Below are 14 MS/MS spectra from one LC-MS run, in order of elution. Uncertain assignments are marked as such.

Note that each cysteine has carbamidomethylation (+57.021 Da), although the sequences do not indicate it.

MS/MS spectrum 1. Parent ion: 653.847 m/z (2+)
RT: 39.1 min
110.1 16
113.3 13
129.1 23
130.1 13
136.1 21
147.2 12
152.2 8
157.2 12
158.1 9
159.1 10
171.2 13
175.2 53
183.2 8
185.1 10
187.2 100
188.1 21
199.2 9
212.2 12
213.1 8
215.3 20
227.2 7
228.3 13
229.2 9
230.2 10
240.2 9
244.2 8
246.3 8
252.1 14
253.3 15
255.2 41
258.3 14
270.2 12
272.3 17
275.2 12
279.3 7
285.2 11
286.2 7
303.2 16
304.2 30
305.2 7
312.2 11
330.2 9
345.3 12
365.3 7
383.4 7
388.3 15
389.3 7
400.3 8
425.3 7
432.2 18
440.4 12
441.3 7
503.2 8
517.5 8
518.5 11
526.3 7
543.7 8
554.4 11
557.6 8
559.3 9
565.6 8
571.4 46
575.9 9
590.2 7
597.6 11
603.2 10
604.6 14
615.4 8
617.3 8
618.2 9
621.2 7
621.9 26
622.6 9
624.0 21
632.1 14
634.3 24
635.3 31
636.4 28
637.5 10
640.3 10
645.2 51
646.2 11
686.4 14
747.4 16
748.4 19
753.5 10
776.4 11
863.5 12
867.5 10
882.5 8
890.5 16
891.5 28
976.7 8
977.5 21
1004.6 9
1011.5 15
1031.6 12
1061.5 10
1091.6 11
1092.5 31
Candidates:
* [+26.0157]-LREEIAEQHR (confidence 55%)
Peak assignments:
110.1,immonium H
157.2,y1-18
175.2,y1
279.3,b2-17
312.2,y2
425.3,b3
440.4,y3
526.3,a4
554.4,b4
640.3,y5
645.2,parent-18^2
753.5,y6
867.5,b7
882.5,y7
977.5,b8-18
1011.5,y8

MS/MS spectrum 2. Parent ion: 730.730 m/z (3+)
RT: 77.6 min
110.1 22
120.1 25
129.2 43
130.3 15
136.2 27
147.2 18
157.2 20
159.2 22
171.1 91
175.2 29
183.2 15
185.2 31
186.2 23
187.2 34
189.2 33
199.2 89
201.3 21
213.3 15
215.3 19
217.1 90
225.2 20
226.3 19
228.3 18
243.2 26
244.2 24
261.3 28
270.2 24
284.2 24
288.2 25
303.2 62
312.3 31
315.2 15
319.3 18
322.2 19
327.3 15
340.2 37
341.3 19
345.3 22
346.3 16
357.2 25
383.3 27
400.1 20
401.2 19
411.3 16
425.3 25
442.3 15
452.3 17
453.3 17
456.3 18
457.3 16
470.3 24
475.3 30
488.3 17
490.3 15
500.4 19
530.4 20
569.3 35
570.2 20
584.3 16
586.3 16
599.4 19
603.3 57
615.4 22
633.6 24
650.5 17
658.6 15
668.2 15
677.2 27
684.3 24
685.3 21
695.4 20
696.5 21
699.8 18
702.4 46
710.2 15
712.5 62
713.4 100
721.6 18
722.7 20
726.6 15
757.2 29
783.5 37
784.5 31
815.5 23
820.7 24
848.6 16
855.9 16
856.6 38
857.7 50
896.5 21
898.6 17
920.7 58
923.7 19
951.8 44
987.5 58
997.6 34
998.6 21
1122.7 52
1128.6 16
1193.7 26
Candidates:
* YWQAKIDASQGRPSLSLLR via the M+1 peak (confidence 65%)
Peak assignments:
159.2,immonium W
175.2,y1
270.2,y2-18
288.2,y2
322.2,a2
383.3,y3-18
470.3,y4-18
488.3,y4
677.2,b5
757.2,y14^2
856.6,y16^2
920.7,y17^2
951.8,b17^2

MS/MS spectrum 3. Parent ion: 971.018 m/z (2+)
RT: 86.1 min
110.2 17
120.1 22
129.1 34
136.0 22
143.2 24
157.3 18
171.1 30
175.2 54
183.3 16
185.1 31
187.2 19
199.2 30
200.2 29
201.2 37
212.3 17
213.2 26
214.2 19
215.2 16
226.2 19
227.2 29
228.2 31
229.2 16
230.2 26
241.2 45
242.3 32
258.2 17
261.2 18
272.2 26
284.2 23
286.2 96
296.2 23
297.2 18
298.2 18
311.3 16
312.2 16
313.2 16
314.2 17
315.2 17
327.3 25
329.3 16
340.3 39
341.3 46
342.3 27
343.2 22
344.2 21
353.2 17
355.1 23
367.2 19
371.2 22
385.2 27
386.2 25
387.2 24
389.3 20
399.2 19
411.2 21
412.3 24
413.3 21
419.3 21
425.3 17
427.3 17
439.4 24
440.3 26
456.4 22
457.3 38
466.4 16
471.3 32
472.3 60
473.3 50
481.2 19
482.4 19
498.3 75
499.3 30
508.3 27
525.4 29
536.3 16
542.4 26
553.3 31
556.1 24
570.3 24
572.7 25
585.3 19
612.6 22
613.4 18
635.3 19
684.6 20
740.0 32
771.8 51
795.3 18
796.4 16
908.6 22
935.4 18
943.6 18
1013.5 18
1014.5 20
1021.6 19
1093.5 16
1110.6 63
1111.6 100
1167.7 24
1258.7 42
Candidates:
* LINDNIFPPGTFLPPER via the M+1 peak (confidence 80%)
Peak assignments:
120.1,immonium F
175.2,y1
199.2,a2
227.2,b2
341.3,b3
456.4,b4
481.2,y4-17
498.3,y4
499.3,y4+i
542.4,a5
553.3,b5-17
570.3,b5
1013.5,y9
1110.6,y10

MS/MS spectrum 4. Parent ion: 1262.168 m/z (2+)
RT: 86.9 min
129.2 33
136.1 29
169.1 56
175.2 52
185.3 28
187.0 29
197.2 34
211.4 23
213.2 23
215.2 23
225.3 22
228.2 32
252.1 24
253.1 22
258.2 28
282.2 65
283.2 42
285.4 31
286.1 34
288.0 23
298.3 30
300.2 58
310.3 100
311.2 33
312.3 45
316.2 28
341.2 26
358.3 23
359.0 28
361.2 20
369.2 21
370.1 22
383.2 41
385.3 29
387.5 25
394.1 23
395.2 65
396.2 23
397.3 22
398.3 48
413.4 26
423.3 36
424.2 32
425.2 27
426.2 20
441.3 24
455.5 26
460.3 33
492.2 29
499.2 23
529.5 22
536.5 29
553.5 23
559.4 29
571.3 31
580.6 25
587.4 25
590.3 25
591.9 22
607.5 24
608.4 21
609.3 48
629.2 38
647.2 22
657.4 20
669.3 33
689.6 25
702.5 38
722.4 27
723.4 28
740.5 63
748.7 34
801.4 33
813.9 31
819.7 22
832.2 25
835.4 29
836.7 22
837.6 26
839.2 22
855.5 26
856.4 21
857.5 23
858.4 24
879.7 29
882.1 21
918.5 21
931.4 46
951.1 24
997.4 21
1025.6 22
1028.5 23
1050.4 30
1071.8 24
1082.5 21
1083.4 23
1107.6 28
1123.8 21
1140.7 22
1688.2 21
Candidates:
* SLSHSPLFQILYIYHNHVTPR via the M+1 peak (confidence 40%)
* PTSHKGDHGRLVIIGGDHGTAGAIR via the M+1 peak (confidence 20%)
Peak assignments under the best match:
136.1,immonium Y
175.2,y1
288.0,b3
609.3,y5 or b6
722.4,b7
723.4,y6
832.2,b14^2
997.4,b9

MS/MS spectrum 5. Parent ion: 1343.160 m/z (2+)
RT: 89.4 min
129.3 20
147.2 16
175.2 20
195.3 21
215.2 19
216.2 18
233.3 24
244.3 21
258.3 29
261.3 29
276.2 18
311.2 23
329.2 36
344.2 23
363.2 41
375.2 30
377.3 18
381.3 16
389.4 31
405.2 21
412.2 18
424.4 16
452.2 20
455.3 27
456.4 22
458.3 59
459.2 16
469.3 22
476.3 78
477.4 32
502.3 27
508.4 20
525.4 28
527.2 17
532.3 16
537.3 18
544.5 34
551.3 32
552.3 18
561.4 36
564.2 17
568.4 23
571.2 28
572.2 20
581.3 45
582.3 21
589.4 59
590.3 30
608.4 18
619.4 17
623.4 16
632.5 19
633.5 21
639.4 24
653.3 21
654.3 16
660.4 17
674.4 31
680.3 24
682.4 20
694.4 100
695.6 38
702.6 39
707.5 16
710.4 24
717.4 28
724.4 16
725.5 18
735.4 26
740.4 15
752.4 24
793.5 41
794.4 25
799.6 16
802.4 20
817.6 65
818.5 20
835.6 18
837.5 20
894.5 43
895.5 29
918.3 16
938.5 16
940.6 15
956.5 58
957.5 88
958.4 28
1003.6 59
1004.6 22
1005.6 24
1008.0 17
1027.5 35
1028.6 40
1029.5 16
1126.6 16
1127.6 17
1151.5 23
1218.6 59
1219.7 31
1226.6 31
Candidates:
* FLNTLYTM[+15.9949]GPSPEPNITVLW[+31.9898]SEK (confidence 90%)
Peak assignments:
147.2,y1
233.3,a2
261.3,b2
276.2,y2
363.2,y3
375.2,b3
458.3,b4-18
476.3,b4
477.4,b4+i
561.4,a5
581.3,y4
582.3,y4+i
589.4,b5
590.3,b5+i
674.4,y11^2
694.4,y5
695.6,y5+i
724.4,a6
735.4,b6-17
752.4,b6
793.5,y6
794.4,y6+i
835.6,b7-18
894.5,y7
895.5,y7+i
1126.6,a10
1218.6,y10
1219.7,y10+i

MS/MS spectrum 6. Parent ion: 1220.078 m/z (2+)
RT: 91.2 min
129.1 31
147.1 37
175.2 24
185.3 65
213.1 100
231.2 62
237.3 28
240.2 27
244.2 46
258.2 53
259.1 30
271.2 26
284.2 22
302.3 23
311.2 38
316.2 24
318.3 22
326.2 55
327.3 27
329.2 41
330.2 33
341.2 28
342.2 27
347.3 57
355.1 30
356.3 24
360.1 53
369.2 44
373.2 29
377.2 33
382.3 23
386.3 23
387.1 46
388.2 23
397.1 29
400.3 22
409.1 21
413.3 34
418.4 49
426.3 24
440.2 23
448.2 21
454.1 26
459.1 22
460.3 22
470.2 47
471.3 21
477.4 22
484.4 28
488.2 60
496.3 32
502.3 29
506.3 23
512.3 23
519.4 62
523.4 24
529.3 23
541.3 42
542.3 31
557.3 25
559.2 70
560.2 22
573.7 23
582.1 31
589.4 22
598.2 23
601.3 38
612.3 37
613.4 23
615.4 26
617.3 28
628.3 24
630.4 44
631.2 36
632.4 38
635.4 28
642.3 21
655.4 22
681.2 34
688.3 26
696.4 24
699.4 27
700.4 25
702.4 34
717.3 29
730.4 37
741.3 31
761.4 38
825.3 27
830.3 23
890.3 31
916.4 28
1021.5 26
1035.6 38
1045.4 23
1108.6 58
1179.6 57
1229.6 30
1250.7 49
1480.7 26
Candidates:
* TEQ[+0.9840]QAASLEETAASMEELTATVK (confidence 95%)
* TEQQ[+0.9840]AASLEETAASMEELTATVK (confidence 5%)
Peak assignments under the best match:
129.1,y1-18
147.1,y1
213.1,b2-18
231.2,b2
347.3,y3
360.1,b3
400.3,y4-18
418.4,y4
460.3,a4
470.2,b4-18
488.2,b4
502.3,y5-17
519.4,y5
541.3,b5-18
559.2,b5
560.2,b5+i
612.3,b6-18
615.4,y6-17
630.4,b6
632.4,y6
699.4,b7-18
717.3,b7
761.4,y7
1021.5,y9
1108.6,y10
1179.6,y11
1250.7,y12
1480.7,y14

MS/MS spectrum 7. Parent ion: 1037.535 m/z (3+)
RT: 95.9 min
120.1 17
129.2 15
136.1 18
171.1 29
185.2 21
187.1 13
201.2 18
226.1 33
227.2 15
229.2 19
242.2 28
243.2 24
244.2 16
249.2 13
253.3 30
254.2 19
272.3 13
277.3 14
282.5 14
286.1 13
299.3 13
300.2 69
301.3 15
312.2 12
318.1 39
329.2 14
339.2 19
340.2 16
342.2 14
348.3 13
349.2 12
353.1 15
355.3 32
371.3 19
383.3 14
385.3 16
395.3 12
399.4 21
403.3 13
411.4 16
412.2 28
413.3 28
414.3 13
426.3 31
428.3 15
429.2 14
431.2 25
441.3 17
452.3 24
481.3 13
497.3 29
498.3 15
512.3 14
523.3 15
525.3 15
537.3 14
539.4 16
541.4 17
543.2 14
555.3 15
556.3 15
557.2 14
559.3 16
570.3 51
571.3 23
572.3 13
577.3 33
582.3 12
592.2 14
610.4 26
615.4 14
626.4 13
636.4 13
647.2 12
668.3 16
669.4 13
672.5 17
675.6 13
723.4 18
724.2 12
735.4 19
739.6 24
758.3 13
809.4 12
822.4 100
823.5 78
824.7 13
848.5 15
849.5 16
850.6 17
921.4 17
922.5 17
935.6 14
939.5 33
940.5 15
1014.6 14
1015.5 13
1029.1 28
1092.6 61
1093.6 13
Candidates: none found

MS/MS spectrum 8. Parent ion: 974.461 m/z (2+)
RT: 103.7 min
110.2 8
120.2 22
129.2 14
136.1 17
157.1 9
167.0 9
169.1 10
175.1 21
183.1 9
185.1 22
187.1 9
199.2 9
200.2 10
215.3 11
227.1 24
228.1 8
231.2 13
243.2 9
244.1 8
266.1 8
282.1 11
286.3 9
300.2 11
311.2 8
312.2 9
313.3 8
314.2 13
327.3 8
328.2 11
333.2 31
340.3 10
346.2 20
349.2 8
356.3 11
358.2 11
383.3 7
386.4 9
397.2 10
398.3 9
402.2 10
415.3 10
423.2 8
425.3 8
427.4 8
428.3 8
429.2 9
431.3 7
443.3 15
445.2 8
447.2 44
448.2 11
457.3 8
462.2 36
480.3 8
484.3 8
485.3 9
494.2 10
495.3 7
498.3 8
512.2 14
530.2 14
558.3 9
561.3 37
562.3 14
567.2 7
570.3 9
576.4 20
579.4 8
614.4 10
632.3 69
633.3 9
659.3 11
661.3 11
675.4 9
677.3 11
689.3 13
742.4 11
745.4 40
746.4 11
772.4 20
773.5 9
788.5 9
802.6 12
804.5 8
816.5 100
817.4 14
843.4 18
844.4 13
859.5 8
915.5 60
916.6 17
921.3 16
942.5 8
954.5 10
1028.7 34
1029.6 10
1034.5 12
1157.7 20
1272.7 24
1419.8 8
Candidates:
* DDNPSFDELVALAVETGR (confidence 90%)
Peak assignments:
120.2,immonium F
157.1,y1-18
175.1,y1
231.2,b2
333.2,y3
425.3,b4-17
445.2,y4-17
462.2,y4
512.2,b5-17
561.3,y5
562.3,y5+i
579.4,y11^2
632.3,y6
633.3,y6+i
745.4,y7
746.4,y7+i
802.6,y15^2
816.5,y8
817.4,y8+i
859.5,y16^2
915.5,y9
916.6,y9+i
1028.7,y10
1029.6,y10+i
1157.7,y11
1272.7,y12
1419.8,y13

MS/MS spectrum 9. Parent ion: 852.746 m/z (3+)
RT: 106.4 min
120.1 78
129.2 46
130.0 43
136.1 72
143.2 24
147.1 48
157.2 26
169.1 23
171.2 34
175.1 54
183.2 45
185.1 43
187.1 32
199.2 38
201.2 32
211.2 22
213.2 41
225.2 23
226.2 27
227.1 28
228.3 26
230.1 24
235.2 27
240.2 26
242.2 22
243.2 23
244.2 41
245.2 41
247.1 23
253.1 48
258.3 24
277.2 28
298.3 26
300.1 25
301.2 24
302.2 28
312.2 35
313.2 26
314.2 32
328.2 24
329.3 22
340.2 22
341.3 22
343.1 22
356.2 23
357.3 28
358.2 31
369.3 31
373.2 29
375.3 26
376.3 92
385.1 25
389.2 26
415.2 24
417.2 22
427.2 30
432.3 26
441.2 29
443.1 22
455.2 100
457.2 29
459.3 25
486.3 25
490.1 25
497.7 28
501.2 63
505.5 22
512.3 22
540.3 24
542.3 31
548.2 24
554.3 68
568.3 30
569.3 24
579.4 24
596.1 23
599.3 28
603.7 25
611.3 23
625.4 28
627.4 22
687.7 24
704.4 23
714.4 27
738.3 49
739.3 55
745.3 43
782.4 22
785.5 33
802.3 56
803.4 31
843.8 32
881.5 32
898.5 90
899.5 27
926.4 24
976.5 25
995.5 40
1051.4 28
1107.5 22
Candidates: no peptide assigned

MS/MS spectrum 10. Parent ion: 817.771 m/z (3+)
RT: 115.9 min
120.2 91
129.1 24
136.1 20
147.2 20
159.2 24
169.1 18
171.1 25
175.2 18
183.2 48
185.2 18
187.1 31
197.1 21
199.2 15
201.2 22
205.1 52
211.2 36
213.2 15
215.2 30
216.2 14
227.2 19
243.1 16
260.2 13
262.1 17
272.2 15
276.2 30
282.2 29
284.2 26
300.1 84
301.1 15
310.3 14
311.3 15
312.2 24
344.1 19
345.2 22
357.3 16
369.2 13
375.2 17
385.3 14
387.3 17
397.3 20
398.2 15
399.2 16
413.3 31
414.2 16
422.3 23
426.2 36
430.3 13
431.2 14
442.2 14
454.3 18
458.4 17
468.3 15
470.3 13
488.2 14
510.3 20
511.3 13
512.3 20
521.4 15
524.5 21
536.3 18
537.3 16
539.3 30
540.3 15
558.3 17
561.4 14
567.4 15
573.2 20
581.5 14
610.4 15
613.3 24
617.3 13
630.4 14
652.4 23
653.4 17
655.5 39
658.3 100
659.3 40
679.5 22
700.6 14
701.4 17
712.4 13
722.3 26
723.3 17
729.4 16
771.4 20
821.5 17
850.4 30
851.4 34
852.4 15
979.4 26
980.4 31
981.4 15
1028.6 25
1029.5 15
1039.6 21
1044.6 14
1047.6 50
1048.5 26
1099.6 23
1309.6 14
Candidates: no confident match

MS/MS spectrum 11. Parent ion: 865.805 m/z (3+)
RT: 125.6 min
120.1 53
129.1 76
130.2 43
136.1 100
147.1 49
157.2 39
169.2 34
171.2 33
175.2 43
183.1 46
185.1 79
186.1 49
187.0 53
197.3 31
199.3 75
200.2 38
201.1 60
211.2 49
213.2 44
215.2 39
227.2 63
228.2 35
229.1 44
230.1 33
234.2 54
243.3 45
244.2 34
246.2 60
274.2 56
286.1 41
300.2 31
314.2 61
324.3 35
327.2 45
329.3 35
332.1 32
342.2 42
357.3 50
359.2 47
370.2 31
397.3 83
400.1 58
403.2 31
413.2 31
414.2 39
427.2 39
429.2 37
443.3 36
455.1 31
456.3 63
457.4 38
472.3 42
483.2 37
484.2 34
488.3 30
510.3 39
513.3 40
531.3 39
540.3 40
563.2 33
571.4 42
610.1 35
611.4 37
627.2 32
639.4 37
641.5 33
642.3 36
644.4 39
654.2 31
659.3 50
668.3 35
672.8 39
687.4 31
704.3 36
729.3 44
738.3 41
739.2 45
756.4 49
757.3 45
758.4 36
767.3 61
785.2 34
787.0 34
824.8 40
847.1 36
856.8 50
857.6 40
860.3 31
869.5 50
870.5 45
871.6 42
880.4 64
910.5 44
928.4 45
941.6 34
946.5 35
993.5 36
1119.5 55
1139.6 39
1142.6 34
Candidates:
* LALVSAIAETGVRVPSMCLSAHRR via the M+1 peak (confidence 65%)
Peak assignments:
157.2,a2 or y1-18
175.2,y1
185.1,b2
397.3,b4
641.5,b13^2
668.3,b7
785.2,y13^2
928.4,y16^2 or b18^2

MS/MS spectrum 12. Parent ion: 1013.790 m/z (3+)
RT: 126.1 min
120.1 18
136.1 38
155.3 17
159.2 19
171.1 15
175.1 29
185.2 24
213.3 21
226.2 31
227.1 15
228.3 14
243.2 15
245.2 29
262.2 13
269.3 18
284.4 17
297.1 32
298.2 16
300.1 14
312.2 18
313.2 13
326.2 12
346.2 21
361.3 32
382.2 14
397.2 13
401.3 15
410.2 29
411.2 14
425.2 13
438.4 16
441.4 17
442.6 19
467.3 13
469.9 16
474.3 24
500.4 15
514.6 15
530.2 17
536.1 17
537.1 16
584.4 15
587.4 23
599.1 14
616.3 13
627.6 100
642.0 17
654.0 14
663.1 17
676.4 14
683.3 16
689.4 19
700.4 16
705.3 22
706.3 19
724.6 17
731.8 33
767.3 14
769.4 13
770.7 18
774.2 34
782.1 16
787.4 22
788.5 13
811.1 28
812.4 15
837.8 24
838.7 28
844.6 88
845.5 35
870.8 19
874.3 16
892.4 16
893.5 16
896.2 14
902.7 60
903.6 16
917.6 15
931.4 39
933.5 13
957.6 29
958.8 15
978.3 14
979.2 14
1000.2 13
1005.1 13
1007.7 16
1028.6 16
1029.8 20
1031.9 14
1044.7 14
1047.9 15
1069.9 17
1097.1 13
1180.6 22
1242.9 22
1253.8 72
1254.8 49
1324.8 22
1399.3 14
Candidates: unidentified

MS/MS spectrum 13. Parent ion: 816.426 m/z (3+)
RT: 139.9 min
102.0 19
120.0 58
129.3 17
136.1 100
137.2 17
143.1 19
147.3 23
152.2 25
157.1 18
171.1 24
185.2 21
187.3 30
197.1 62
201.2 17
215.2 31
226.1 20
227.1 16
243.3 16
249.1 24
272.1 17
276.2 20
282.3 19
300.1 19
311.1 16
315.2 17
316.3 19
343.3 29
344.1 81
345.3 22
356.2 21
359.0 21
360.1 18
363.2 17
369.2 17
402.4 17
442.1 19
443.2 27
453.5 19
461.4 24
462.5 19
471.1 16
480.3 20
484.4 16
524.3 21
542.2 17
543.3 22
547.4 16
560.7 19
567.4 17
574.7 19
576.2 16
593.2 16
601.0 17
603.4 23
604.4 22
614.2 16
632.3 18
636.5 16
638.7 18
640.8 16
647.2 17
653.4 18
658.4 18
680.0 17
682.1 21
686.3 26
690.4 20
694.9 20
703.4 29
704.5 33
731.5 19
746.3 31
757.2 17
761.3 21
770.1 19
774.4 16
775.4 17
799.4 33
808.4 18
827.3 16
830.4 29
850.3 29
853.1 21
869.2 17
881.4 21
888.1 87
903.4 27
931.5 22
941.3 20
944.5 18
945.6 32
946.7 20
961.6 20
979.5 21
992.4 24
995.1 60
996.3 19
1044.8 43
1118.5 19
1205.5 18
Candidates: not identified

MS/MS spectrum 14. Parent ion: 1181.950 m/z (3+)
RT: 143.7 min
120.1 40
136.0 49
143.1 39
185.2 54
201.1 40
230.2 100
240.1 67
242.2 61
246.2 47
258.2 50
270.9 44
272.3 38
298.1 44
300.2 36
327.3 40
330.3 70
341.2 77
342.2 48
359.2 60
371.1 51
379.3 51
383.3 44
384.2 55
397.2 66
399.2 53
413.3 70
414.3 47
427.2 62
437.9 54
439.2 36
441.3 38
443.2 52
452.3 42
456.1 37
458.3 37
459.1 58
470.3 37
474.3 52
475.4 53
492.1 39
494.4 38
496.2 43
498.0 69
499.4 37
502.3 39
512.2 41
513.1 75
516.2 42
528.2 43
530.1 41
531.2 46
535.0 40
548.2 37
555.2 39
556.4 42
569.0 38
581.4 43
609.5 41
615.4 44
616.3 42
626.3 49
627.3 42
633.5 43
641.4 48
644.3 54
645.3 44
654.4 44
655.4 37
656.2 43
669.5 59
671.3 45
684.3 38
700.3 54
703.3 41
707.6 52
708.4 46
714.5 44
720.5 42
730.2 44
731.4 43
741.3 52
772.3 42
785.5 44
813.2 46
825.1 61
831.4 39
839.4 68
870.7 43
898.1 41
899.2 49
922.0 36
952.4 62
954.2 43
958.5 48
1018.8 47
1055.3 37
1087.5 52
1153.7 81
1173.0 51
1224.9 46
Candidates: unidentified

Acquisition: The digesting enzyme was trypsin. Mass spectrometer: Orbitrap Fusion Lumos. Fragment masses are of low resolution, good to about 0.5 m/z.